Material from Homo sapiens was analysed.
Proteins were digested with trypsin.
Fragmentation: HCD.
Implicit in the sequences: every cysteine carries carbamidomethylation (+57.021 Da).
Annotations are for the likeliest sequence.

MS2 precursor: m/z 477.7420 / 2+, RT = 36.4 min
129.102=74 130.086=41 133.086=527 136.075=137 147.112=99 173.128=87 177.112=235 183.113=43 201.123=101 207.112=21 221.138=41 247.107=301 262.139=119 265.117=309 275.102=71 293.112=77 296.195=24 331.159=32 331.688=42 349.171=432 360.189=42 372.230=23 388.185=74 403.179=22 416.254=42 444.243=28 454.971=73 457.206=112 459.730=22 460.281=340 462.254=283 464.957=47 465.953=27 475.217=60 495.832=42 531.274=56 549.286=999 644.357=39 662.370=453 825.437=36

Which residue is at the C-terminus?
Residue: lysine (K).

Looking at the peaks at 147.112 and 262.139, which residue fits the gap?
Taking the difference yields 115.027, in agreement with aspartate (D), residue mass 115.027.

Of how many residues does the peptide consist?
Length: 8 residues.

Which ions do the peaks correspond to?
147.112 (y1 +K); 262.139 (y2 +D); 349.171 (y3 +S); 462.254 (y4 +L); 549.286 (y5 +S); 662.370 (y6 +L); 331.688 (y6^2+); 825.437 (y7 +Y); 293.112 (b2 +EY); 129.102 (y1-18); 130.086 (y1-17); 331.159 (y3-18); 444.243 (y4-18); 531.274 (y5-18); 644.357 (y6-18); 275.102 (b2-18); 388.185 (b3-18); 475.217 (b4-18); 265.117 (a2); 173.128 (internal LS-28); 183.113 (internal LS-18); 201.123 (internal LS); 403.179 (internal SLSD); 136.075 (immonium Y)

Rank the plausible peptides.
  EYLSLSDK (99%)